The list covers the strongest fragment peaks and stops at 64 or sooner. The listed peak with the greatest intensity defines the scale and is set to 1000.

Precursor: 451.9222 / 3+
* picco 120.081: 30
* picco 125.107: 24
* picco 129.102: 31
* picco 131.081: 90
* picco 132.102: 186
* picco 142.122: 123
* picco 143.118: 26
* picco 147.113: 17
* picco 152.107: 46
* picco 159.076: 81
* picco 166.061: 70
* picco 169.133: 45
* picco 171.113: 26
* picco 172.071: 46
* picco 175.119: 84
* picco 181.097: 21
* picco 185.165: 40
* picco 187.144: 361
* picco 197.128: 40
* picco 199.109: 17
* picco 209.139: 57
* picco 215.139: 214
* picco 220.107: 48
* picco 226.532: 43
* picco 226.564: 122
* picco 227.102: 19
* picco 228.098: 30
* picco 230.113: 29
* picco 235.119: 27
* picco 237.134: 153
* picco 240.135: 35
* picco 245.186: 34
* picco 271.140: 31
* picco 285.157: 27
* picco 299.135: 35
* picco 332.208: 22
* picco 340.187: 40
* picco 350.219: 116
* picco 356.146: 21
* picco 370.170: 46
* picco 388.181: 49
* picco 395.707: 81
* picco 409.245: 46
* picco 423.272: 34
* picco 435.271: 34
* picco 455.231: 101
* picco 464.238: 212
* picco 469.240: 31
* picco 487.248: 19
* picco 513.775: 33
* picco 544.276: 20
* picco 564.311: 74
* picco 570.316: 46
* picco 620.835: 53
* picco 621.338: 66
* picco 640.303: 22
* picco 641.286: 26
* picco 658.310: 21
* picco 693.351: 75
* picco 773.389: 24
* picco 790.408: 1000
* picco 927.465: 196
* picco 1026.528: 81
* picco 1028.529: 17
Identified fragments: 175.119 [y1]; 435.271 [y3]; 564.311 [y4]; 693.351 [y5]; 790.408 [y6]; 395.707 [y6 2+]; 927.465 [y7]; 464.238 [y7 2+]; 1026.528 [y8]; 513.775 [y8 2+]; 570.316 [y9 2+]; 620.835 [y10 2+]; 215.139 [b2]; 773.389 [y6-NH3]; 455.231 [y7-H2O 2+]; 197.128 [b2-H2O]; 187.144 [a2]; 199.109 [PE-CO internal]; 209.139 [VH-CO internal]; 227.102 [PE internal]; 235.119 [HP internal]; 237.134 [VH internal]; 350.219 [IVH internal]; 356.146 [PEE internal]; 120.081 [F immonium]; 621.338 [y10 2+ isotope]
Interpretation: LTIVHPEEFLR (99%)
Modifications: none
Elemental formula: C63H100N16O17
Calculated monoisotopic mass: 1352.7452 Da
Mass error: -0.3 ppm
Source protein: HD domain-containing protein (CBS1_04845, A0ABX5QSN6)
Species: Fervidobacterium changbaicum
Observed mass: 1352.745 Da

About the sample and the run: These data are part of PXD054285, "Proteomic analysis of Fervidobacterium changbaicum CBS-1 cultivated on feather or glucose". Sample source (organism): Fervidobacterium changbaicum. The sample: strain: CBS-1; genome: CP026721. Digestion of the proteins employed trypsin. Note that the instrument was Orbitrap Exploris 480.